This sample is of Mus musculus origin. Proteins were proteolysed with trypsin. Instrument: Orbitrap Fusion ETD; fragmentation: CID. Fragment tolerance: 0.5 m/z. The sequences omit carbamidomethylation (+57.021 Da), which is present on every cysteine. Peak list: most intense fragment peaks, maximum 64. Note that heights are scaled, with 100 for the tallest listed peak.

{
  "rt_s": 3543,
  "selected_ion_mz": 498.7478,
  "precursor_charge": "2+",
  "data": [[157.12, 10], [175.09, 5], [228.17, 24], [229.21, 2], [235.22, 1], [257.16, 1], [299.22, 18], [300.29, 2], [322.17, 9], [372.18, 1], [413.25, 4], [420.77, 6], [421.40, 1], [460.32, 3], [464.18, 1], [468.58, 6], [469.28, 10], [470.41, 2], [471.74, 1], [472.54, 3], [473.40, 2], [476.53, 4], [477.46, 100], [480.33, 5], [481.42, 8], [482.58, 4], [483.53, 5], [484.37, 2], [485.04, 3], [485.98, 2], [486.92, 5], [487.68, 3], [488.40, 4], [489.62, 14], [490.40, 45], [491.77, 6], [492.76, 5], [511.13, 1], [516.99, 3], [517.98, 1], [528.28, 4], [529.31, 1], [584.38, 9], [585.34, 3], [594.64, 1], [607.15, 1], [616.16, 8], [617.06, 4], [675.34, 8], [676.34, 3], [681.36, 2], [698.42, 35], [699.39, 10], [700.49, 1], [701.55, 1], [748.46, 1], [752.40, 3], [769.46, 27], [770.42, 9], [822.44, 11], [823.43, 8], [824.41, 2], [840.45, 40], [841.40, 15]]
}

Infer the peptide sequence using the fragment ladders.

Precursor at m/z 498.7478 and 2+, hence neutral mass 995.481 Da.

y ions, from the C-terminus, starting at water plus a proton (19.018):
y1 175.09: +156.07 = R
y2 322.17: +147.08 = F
y3 469.28: +147.11 = F
y4 584.38: +115.10 = D
y5 698.42: +114.04 = N
y6 769.46: +71.04 = A
y7 840.45: +70.99 = A
What remains between the final y ion and the whole peptide (MH+)? 156.04 = a gap (could be R, or G + V, in either order)

b ladder from the N-terminus, baseline proton = 1.007:
b ion 157.12: +156.11 = a gap (could be R, or G + V, in either order)
b ion 228.17: +71.05 = A
b ion 299.22: +71.05 = A
b ion 413.25: +114.03 = N
b ion 528.28: +115.03 = D
b ion 675.34: +147.06 = F
b ion 822.44: +147.10 = F
The last b ion falls 156.04 short of MH+ minus water, which corresponds to R

Reading, N- to C-terminus: <156.11>AANDFFR (unresolved stretches are given as masses).

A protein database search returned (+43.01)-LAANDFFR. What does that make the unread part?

- (+43.01)-L: calculated 156.090, observed 156.11
The peptide's calculated mass is 995.482 Da.

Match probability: 85%
What each peak is: 157.12 (b1), 175.09 (y1), 228.17 (b2), 299.22 (b3), 322.17 (y2), 413.25 (b4), 420.77 (y7 2+), 469.28 (y3), 470.41 (y3 M+1), 489.62 (precursor-H2O 2+), 528.28 (b5), 529.31 (b5 M+1), 584.38 (y4), 585.34 (y4 M+1), 675.34 (b6), 676.34 (b6 M+1), 681.36 (y5-NH3), 698.42 (y5), 699.39 (y5 M+1), 752.40 (y6-NH3), 769.46 (y6), 770.42 (y6 M+1), 822.44 (b7), 840.45 (y7), 841.40 (y7 M+1)